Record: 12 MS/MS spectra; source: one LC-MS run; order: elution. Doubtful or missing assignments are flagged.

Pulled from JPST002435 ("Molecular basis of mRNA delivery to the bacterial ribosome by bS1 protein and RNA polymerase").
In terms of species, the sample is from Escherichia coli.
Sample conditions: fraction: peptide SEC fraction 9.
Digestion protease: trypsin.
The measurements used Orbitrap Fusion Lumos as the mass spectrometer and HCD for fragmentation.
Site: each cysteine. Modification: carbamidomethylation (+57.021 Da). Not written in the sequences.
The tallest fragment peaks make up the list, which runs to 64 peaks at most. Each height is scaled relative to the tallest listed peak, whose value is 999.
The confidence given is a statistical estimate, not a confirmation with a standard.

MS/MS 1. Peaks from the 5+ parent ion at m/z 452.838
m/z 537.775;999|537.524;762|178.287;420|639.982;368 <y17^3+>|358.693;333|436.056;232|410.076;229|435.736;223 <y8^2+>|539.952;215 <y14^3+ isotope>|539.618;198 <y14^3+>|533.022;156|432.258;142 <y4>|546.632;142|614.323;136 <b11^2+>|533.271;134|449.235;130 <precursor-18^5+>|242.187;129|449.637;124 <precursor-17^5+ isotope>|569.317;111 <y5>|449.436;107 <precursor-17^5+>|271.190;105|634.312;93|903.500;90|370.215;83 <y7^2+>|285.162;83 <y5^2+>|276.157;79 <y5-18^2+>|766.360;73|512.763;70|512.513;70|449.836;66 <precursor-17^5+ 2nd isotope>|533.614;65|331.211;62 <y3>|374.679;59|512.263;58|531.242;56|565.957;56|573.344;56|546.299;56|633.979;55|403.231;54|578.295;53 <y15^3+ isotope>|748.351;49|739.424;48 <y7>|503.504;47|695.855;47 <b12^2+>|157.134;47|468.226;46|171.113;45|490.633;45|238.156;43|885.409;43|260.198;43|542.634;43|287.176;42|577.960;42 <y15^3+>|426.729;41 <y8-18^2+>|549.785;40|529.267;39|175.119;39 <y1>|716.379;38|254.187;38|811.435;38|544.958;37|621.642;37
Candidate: ITKGEDLREQGYMGLHTVGR [very strong, 99%]
Modifications: none; Calculated monoisotopic mass: 2259.1430 Da; Matched intensity: 31%

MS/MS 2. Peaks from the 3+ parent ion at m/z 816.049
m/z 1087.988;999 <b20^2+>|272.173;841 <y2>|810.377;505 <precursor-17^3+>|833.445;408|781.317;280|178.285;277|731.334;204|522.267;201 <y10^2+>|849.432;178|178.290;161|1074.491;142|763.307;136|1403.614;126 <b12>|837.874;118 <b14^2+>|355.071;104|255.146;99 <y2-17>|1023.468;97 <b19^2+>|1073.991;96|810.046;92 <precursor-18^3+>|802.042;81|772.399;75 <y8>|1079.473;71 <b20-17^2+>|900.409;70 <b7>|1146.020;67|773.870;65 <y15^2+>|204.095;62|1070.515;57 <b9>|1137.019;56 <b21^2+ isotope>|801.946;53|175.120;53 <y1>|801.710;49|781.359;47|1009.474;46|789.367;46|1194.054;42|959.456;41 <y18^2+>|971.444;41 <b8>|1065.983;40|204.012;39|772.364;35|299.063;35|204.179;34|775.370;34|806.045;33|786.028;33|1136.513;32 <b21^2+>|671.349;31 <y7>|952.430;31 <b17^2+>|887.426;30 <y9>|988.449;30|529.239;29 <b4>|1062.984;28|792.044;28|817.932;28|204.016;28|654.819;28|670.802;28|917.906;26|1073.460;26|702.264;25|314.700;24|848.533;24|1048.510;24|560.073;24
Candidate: RENELEEAVMSDRDTGAAAEPR [very strong, 99%]
Modifications: none; Calculated monoisotopic mass: 2445.1190 Da; Matched intensity: 55%

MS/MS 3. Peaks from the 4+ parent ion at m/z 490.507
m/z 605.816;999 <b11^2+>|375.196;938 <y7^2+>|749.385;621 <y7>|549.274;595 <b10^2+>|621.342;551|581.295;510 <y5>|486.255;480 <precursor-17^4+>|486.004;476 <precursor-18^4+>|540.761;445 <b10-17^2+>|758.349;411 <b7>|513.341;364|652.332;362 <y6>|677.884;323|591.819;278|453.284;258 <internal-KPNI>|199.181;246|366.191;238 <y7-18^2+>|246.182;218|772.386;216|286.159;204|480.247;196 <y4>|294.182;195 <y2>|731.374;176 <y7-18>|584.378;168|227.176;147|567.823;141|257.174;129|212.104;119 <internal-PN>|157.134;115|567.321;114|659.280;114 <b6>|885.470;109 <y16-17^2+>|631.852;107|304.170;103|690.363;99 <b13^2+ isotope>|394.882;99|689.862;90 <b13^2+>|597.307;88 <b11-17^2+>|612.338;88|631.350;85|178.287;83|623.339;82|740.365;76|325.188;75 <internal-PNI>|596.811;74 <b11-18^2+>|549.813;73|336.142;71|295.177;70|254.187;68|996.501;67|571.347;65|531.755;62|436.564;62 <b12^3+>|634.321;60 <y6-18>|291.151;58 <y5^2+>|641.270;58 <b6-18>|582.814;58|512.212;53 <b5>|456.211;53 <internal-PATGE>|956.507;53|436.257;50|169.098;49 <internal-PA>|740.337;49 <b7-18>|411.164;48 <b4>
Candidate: GDHTTFVKPNIPATGEFK [very strong, 99%]
Modifications: none; Calculated monoisotopic mass: 1957.9898 Da; Matched intensity: 64%

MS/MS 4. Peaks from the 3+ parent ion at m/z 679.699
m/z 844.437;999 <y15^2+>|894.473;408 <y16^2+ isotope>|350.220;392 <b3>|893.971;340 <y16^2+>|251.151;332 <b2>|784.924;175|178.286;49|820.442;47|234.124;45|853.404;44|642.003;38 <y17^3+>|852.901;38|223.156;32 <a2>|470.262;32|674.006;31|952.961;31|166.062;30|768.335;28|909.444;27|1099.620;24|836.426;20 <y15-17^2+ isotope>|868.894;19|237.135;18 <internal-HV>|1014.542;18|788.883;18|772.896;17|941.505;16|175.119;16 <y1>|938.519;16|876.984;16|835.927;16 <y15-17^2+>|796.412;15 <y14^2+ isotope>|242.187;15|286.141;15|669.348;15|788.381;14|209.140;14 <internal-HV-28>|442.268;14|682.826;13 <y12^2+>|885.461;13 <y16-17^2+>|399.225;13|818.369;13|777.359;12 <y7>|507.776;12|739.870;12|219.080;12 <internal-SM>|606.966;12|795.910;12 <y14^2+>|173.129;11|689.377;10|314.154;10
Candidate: LHVPLICITGRPESSMAR [strong, 90%]
Modifications: only the fixed ones; Calculated monoisotopic mass: 2036.0659 Da; Matched intensity: 75%

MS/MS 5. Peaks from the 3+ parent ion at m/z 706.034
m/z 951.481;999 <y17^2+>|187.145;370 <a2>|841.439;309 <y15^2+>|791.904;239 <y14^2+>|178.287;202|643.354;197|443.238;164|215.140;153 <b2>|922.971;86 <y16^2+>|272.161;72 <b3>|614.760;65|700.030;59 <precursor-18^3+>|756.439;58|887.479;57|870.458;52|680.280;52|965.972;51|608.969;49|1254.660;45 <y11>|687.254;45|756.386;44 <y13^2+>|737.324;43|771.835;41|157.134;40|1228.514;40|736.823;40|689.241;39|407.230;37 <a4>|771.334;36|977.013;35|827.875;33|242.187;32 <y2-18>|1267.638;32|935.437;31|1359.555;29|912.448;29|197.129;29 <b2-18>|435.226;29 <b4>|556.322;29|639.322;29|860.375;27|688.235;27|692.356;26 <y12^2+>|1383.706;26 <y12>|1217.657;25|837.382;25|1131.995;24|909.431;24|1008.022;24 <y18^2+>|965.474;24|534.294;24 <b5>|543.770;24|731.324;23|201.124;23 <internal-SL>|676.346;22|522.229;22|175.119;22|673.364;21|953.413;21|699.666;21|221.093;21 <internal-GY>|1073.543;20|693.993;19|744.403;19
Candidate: TLGYVAQEGESEKYSLTLK [strong, 90%]
Modifications: none; Calculated monoisotopic mass: 2115.0736 Da; Matched intensity: 58%
Likely also present: IHGLADCM[+15.9949]QGEMISLPGNR [z=3] - 175.119 -> y1, 443.238 -> y4, 556.322 -> y5, 643.354 -> y6, 756.439 -> y7, 887.479 -> y8, 1073.543 -> y10, 1228.514 -> b11, 1359.555 -> b12

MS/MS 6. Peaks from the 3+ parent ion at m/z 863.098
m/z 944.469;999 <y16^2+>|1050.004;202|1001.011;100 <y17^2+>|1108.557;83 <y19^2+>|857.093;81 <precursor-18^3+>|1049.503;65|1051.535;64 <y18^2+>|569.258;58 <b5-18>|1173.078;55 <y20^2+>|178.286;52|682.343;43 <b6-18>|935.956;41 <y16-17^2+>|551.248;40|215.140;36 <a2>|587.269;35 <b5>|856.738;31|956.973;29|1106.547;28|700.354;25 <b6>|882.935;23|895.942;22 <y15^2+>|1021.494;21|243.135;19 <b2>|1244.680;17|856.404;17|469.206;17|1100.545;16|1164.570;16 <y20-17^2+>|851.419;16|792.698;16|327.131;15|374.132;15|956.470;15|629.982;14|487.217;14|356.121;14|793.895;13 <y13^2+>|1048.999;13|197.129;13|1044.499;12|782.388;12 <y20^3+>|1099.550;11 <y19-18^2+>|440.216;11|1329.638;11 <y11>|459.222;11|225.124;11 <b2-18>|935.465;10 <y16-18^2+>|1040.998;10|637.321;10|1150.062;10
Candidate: ELENTIPGFTRPNHGYLESWAR [strong, 90%]
Modifications: none; Calculated monoisotopic mass: 2586.2615 Da; Matched intensity: 70%

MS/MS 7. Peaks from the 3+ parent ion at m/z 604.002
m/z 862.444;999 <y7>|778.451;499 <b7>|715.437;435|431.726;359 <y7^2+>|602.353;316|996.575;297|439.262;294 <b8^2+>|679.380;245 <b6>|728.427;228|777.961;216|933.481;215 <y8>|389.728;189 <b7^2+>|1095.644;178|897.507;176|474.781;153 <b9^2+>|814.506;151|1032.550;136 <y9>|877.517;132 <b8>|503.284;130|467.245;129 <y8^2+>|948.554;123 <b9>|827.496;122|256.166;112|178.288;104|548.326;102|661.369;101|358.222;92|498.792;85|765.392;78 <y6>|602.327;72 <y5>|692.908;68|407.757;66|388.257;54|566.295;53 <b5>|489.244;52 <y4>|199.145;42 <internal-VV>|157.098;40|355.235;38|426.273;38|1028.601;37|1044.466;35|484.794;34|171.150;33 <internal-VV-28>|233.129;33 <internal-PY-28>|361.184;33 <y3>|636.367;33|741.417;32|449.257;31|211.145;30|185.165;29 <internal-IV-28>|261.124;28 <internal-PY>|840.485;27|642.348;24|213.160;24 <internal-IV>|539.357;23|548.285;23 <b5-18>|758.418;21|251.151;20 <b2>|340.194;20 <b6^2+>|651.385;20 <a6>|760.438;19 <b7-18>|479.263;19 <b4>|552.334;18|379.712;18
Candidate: HILDSIVVAPYLQGER [very strong, 99%]
Modifications: none; Calculated monoisotopic mass: 1808.9785 Da; Matched intensity: 54%
Likely also present: GVVVAIDKDVVLVDAGLK [z=3] - 157.098 -> b2, 256.166 -> b3, 355.235 -> b4, 388.257 -> y4, 426.273 -> b5, 503.284 -> y5, 539.357 -> b6, 602.353 -> y6, 715.437 -> y7, 814.506 -> y8, 897.507 -> b9, 996.575 -> b10, 1028.601 -> y10, 1095.644 -> b11

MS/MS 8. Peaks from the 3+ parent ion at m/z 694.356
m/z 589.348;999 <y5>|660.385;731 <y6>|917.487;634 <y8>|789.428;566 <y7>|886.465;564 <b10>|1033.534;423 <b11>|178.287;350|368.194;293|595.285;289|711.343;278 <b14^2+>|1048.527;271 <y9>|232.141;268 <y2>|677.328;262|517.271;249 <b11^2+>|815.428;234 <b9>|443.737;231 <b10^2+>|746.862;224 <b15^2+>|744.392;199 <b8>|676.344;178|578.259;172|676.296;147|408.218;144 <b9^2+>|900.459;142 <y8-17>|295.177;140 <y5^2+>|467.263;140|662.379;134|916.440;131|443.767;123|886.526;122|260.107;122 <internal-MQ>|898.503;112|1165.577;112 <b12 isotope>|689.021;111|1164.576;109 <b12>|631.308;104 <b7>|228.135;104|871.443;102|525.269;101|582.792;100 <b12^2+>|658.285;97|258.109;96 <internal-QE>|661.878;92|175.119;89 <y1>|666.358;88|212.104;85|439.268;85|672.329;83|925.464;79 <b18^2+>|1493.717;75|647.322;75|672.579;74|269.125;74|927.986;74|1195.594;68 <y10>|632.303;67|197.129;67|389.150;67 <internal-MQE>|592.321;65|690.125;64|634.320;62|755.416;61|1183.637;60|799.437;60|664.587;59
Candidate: GTSKGEAIAAFMQEAPFIGR [very strong, 99%]
Modifications: none; Calculated monoisotopic mass: 2080.0412 Da; Matched intensity: 63%

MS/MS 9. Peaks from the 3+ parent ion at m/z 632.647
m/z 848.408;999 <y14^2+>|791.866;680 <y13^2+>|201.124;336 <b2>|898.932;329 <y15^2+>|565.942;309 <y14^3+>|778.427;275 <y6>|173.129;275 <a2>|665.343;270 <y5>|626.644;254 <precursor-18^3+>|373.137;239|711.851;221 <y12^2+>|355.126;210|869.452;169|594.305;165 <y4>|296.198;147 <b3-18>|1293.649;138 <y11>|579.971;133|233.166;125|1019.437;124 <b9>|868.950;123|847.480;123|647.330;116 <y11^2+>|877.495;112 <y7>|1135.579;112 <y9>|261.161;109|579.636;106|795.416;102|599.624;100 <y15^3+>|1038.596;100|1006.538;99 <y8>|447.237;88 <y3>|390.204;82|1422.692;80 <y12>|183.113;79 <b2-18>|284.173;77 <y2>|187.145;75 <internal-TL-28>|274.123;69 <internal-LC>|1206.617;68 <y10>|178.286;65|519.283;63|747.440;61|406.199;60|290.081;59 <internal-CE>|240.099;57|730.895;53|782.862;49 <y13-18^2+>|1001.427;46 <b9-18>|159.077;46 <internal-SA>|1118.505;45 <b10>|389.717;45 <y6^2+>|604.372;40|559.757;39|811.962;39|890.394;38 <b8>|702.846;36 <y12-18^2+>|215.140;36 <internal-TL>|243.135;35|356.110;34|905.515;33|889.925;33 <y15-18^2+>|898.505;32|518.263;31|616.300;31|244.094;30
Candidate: VTLCESAEEVLAFYHK [very strong, 99%]
Modifications: only the fixed ones; Calculated monoisotopic mass: 1894.9135 Da; Matched intensity: 72%

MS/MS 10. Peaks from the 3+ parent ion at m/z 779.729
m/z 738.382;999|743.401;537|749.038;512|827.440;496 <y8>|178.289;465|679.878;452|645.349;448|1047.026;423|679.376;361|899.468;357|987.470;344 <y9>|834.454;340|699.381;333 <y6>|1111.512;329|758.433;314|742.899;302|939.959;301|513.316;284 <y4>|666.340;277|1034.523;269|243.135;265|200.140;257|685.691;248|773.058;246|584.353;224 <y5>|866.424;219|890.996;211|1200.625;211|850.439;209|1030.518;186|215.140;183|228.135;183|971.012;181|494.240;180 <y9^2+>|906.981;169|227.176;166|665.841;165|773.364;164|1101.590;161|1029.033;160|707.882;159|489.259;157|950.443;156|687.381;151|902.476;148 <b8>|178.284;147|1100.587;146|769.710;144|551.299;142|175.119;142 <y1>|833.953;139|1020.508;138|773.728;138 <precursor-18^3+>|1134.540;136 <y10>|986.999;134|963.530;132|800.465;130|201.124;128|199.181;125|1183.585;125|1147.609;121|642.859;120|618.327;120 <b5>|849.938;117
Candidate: YLNNINGLLTSFCGADAPQLR [strong, 90%]
Modifications: only the fixed ones; Calculated monoisotopic mass: 2336.1583 Da; Matched intensity: 16%

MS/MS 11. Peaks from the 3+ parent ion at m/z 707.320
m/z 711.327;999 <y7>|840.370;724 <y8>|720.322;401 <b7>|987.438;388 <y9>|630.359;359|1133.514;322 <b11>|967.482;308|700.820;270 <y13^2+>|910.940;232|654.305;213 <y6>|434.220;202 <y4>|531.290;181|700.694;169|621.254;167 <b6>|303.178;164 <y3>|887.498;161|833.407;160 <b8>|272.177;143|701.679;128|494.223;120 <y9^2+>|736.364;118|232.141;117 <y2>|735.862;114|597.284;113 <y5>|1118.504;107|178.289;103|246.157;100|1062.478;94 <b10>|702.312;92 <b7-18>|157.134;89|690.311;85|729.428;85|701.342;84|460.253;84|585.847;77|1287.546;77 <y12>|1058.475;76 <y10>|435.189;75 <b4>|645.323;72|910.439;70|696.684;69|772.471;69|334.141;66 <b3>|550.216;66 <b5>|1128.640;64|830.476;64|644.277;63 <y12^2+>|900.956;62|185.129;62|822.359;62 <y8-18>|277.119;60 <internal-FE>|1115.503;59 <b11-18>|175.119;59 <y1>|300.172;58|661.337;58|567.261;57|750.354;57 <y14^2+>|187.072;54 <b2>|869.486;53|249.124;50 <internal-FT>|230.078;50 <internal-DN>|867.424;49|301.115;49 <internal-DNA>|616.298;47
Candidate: ADFTDAVIDNAFEGGYMAGR [very strong, 99%]
Modifications: none; Calculated monoisotopic mass: 2118.9317 Da; Matched intensity: 60%
Likely also present: WISDTESELGLGTVVAVDAR [z=3] - 246.157 -> y2, 300.172 -> b2, 460.253 -> y4, 531.290 -> y5, 630.359 -> y6, 729.428 -> y7, 830.476 -> y8, 887.498 -> y9, 1118.504 -> b10

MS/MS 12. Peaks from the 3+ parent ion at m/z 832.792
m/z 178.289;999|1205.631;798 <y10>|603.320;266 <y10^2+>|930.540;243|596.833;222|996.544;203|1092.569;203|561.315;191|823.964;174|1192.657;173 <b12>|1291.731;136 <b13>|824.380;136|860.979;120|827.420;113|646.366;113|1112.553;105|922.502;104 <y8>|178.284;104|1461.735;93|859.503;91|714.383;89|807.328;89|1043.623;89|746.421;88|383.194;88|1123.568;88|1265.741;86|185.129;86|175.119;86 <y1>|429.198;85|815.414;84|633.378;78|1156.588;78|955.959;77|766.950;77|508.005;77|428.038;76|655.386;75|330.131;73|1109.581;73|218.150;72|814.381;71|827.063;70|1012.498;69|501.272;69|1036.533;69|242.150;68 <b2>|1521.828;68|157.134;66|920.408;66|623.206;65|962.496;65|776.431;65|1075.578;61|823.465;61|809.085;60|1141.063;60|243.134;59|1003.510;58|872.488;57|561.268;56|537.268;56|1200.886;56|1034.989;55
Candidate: LQESSPLPVLGAVPWSFDLIATR [weak, 60%]